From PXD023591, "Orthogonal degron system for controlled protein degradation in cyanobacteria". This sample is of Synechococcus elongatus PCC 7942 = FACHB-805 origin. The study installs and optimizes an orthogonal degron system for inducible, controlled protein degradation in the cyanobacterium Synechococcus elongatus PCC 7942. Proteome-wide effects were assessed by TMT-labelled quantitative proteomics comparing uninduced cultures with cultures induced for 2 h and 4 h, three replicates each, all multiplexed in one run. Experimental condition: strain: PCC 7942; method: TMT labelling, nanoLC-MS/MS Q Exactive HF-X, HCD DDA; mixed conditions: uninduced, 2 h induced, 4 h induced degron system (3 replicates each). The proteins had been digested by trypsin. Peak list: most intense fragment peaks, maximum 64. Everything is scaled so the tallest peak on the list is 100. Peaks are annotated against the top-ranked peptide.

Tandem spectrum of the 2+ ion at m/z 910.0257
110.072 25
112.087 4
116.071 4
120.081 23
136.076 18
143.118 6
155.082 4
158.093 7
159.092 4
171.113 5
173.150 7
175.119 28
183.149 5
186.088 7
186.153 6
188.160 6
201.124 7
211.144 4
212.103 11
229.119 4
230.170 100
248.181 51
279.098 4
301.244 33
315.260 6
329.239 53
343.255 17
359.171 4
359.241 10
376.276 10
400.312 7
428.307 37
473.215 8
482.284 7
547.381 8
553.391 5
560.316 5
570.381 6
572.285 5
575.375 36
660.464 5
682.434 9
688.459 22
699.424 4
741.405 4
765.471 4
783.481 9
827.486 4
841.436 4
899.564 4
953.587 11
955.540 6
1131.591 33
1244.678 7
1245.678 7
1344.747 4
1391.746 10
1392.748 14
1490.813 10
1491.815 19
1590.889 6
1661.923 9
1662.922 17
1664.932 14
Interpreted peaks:
230.170	whole tag
329.239	b1
428.307	b2
575.375	b3
1131.591	y10
301.244	a1
175.119	y1
120.081	immonium F
688.459	b4
1392.748	y12 iso1
1490.813	y13
1391.746	y12
547.381	a3
473.215	internal PNFN
1245.678	y11 iso1
158.093	y1-NH3
400.312	a2
1244.678	y11
572.285	internal PNFNV
660.464	a4
560.316	y5
899.564	b6
112.087	immonium R-NH3
359.171	internal PNF
Candidates, best first: {"[TMT6plex]-VVFLPNFNVSLGQR": "very high"}
PTMs: a TMT 6/10/11-plex tag on the N-terminus
Calculated mass: 1818.0355 Da
Cleavages seen: 7 of 13
Order not fixed by the main ion series: P5-N6, F7-V9, S10-Q13